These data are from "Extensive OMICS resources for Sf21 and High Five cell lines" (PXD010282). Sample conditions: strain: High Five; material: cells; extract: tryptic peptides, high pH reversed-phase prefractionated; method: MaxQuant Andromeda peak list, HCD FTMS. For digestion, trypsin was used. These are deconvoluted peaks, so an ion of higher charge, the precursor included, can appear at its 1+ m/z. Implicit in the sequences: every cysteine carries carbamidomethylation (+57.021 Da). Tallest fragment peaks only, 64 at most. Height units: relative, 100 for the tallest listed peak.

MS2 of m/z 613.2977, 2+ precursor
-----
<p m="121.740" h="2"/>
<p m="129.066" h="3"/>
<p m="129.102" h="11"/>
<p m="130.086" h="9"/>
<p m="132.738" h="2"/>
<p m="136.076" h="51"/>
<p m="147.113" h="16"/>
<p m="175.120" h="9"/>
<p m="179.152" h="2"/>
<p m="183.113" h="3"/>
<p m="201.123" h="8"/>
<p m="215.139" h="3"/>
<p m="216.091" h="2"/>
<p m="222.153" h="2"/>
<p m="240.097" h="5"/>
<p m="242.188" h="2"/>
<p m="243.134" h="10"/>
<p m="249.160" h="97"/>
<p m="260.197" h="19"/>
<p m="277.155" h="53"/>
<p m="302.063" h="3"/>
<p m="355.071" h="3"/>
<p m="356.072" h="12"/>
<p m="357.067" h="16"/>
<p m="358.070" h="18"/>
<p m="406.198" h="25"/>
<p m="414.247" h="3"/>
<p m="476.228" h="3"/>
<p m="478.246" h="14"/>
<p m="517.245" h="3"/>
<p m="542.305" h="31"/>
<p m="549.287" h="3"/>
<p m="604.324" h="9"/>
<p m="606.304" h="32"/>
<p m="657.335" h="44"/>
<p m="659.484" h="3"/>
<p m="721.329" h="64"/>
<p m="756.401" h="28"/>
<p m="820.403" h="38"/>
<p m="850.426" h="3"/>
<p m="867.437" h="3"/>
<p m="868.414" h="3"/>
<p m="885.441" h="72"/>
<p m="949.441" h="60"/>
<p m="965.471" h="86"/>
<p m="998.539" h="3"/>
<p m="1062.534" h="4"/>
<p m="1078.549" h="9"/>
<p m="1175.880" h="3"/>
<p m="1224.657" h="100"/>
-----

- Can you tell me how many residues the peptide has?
  The peptide is 11 residues long.

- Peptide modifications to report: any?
  Yes. On the peptide: oxidation on M9.

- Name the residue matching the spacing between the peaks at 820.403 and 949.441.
  The peaks are 129.038 apart, matching glutamate (E) with residue mass 129.043.

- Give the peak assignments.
  y1 175.120 | y4 478.246 | y5 549.287 | y6 606.304 | y7 721.329 | y8 820.403 | y9 949.441 | y10 1062.534 | b2 277.155 | b3 406.198 | y4-CH4SO 414.247 | y6-CH4SO 542.305 | y7-CH4SO 657.335 | y8-CH4SO 756.401 | y9-CH4SO 885.441 | a2 249.160 | internal-GA 129.066 | internal-LE-CO 215.139 | internal-LE 243.134 | imm. Y 136.076

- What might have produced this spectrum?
  YLEVDGAGM(+15.99)VR [0.99]

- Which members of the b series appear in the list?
  b2 and b3.

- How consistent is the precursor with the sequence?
  m/z (calc) = 613.2977; error = 0.0 ppm.